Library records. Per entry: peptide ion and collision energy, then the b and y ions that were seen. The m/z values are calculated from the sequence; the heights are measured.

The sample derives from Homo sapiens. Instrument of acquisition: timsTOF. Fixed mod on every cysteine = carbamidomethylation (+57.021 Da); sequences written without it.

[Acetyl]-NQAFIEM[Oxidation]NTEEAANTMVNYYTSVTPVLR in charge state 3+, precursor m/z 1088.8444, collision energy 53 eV
484.32   80 (y4);
585.37   73 (y5);
684.44   15 (y6);
771.47   68 (y7);
872.52   100 (y8);
950.49   38 (y17^2);
1035.58   42 (y9);
1198.65   18 (y10);
1312.69   33 (y11);
1411.76   50 (y12);
1542.80   31 (y13)

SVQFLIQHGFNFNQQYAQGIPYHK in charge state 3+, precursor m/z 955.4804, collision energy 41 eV
284.17   35 (y2);
315.17   69 (b3);
421.73   65 (y7^2);
447.24   52 (y3);
457.25   51 (y8^2);
462.23   83 (b4);
544.29   83 (y4);
575.32   57 (b5);
602.81   58 (y10^2);
636.33   100 (b11^2);
657.37   29 (y5);
688.40   43 (b6);
714.39   43 (y6);
766.89   46 (b13^2);
816.46   32 (b7);
830.92   55 (b14^2);
842.45   37 (y7);
854.42   47 (y14^2);
894.94   47 (b15^2);
913.49   58 (y8);
953.52   28 (b8);
956.46   63 (y16^2);
1010.54   41 (b9);
1011.99   19 (b17^2);
1076.02   22 (b18^2);
1076.55   64 (y9);
1089.02   48 (y18^2);
1145.56   49 (y19^2);
1157.61   19 (b10);
1202.10   45 (y20^2);
1204.61   35 (y10);
1271.65   7 (b11);
1275.64   42 (y21^2);
1418.72   17 (b12)

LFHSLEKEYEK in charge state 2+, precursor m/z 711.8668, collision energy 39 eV
398.22   21 (b3);
485.25   41 (b4);
568.26   43 (y4);
727.38   39 (b6);
825.40   36 (y6);
984.51   56 (b8);
1025.52   100 (y8)

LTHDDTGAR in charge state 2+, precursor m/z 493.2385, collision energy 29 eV
352.20   50 (b3);
404.23   36 (y4);
519.25   49 (y5);
634.28   100 (y6);
683.30   51 (b6);
740.32   66 (b7);
771.34   33 (y7);
872.39   41 (y8)

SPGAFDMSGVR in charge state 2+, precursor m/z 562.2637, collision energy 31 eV
242.11   50 (b3);
418.24   55 (y4);
460.22   42 (b5);
549.28   63 (y5);
575.25   32 (b6);
664.31   58 (y6);
811.38   100 (y7);
882.41   39 (y8);
939.44   83 (y9);
1036.49   16 (y10)